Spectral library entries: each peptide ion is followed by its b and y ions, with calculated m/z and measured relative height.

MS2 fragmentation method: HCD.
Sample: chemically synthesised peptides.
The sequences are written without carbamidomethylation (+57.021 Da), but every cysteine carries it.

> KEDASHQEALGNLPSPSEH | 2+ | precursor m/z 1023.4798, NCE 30
156.077 / 44 = y1
258.145 / 1 = b2
285.119 / 8 = y2
372.151 / 6 = y3
373.172 / 8 = b3
444.209 / 5 = b4
469.204 / 90 = y4
531.241 / 8 = b5
556.236 / 17 = y5
640.797 / 3 = b12++
653.289 / 100 = y6
668.300 / 20 = b6
697.339 / 6 = b13++
758.363 / 4 = y14++
766.373 / 19 = y7
789.381 / 4 = b15++
796.358 / 17 = b7
801.879 / 2 = y15++
837.398 / 7 = y16++
837.908 / 3 = b16++
880.416 / 8 = y8
881.424 / 3 = b17++
894.911 / 10 = y17++
925.401 / 19 = b8
937.437 / 35 = y9
945.945 / 17 = b18++
959.432 / 7 = y18++
996.438 / 15 = b9
1050.521 / 12 = y10
1109.522 / 27 = b10
1121.559 / 12 = y11
1166.544 / 5 = b11
1250.601 / 8 = y12
1280.587 / 13 = b12
1378.660 / 4 = y13
1393.671 / 31 = b13
1515.719 / 3 = y14
1577.755 / 3 = b15

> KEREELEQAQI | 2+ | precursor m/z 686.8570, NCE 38
132.102 / 16 = y1
258.145 / 3 = b2
260.160 / 20 = y2
331.198 / 3 = y3
336.669 / 11 = b5++
393.211 / 18 = b6++
414.246 / 11 = b3
457.733 / 40 = b7++
521.762 / 51 = b8++
543.289 / 24 = b4
557.280 / 24 = b9++
621.310 / 6 = b10++
672.331 / 53 = b5
785.415 / 34 = b6
914.458 / 100 = b7
1042.516 / 48 = b8
1113.553 / 33 = b9
1241.612 / 6 = b10

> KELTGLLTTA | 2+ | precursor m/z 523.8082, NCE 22
191.103 / 80 = y2
292.150 / 27 = y3
371.229 / 7 = b3
405.234 / 9 = y4
428.761 / 13 = b8++
472.277 / 9 = b4
479.284 / 8 = b9++
642.382 / 26 = b6
755.466 / 61 = b7
856.514 / 100 = b8
957.562 / 7 = b9

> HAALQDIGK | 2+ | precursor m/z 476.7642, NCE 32
147.113 / 27 = y1
204.134 / 78 = y2
209.103 / 100 = b2
261.145 / 7 = b5++
280.140 / 21 = b3
317.218 / 53 = y3
318.659 / 5 = b6++
393.224 / 22 = b4
432.245 / 13 = y4
521.283 / 13 = b5
560.304 / 8 = y5
636.310 / 73 = b6
673.388 / 11 = y6
744.425 / 44 = y7
749.394 / 11 = b7
806.416 / 6 = b8
815.462 / 41 = y8

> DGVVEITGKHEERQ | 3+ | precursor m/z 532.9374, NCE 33
147.076 / 17 = y1
173.056 / 14 = b2
272.124 / 43 = b3
303.178 / 4 = y2
349.664 / 8 = y5++
371.193 / 4 = b4
413.712 / 3 = y6++
432.220 / 10 = y3
442.223 / 12 = y7++
492.746 / 39 = y8++
500.235 / 2 = b5
518.775 / 1 = b10++
549.289 / 47 = y9++
561.263 / 11 = y4
613.810 / 72 = y10++
663.344 / 100 = y11++
698.322 / 24 = y5
712.878 / 4 = y12++
725.868 / 1 = b13++
741.389 / 2 = y13++
771.388 / 1 = b8
826.417 / 2 = y6
883.438 / 9 = y7
984.486 / 8 = y8
1097.570 / 2 = y9
1226.612 / 1 = y10

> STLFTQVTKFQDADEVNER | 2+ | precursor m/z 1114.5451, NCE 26
175.119 / 18 = y1
302.171 / 20 = b3
418.204 / 10 = y3
449.239 / 7 = b4
517.273 / 11 = y4
550.287 / 7 = b5
646.315 / 87 = y5
678.346 / 22 = b6
761.342 / 11 = y6
777.414 / 49 = b7
832.380 / 98 = y7
839.905 / 18 = y14++
878.462 / 10 = b8
890.429 / 37 = y15++
947.406 / 27 = y8
963.963 / 29 = y16++
1006.557 / 18 = b9
1020.505 / 30 = y17++
1075.465 / 55 = y9
1153.625 / 29 = b10
1222.533 / 100 = y10
1281.684 / 8 = b11
1350.628 / 35 = y11
1396.711 / 44 = b12
1451.676 / 60 = y12
1550.745 / 11 = y13
1582.775 / 27 = b14

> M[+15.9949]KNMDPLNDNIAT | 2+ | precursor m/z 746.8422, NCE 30
120.066 / 19 = y1
191.103 / 26 = y2
276.138 / 23 = b2
367.154 / 11 = b6++
390.181 / 11 = b3
423.696 / 4 = b7++
480.717 / 13 = b8++
521.221 / 20 = b4
538.231 / 39 = b9++
595.252 / 63 = b10++
636.248 / 100 = b5
651.794 / 49 = b11++
687.313 / 17 = b12++
846.385 / 32 = b7
857.436 / 17 = y8
960.428 / 10 = b8
1075.455 / 16 = b9
1189.498 / 50 = b10
1302.582 / 11 = b11

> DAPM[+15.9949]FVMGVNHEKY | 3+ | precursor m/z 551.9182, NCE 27
182.081 / 100 = y1
187.071 / 30 = b2
284.124 / 3 = b3
288.642 / 3 = y4++
310.176 / 7 = y2
345.664 / 6 = y5++
395.198 / 3 = y6++
423.709 / 4 = y7++
431.159 / 2 = b4
439.219 / 6 = y3
489.229 / 14 = y8++
538.763 / 11 = y9++
576.278 / 8 = y4
612.298 / 34 = y10++
685.815 / 26 = y11++
690.321 / 15 = y5
734.342 / 100 = y12++
846.410 / 13 = y7
977.451 / 12 = y8
1076.519 / 4 = y9
1223.588 / 4 = y10

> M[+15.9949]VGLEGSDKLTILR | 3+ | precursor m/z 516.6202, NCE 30
175.119 / 9 = y1
247.111 / 11 = b2
288.203 / 4 = y2
304.133 / 5 = b3
308.213 / 1 = y5++
372.261 / 4 = y6++
401.287 / 9 = y3
417.217 / 1 = b4
501.801 / 22 = y9++
502.335 / 29 = y4
566.322 / 23 = y10++
615.419 / 18 = y5
622.864 / 8 = y11++
651.375 / 100 = y12++
700.909 / 13 = y13++
743.514 / 6 = y6
858.541 / 5 = y7
945.573 / 3 = y8
1002.594 / 8 = y9
1131.637 / 5 = y10

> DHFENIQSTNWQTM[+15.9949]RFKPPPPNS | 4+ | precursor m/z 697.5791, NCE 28
106.050 / 14 = y1
253.093 / 16 = b2
317.146 / 4 = y3
322.127 / 6 = b5++
378.669 / 19 = b6++
400.162 / 9 = b3
414.198 / 8 = y4
442.698 / 7 = b7++
486.215 / 9 = b8++
511.251 / 6 = y5
529.204 / 11 = b4
608.304 / 29 = y6
643.247 / 100 = b5
708.359 / 17 = y12++
756.331 / 50 = b6
801.398 / 26 = y13++
858.420 / 34 = y14++
884.390 / 11 = b7
952.460 / 67 = y16++
1016.489 / 15 = y17++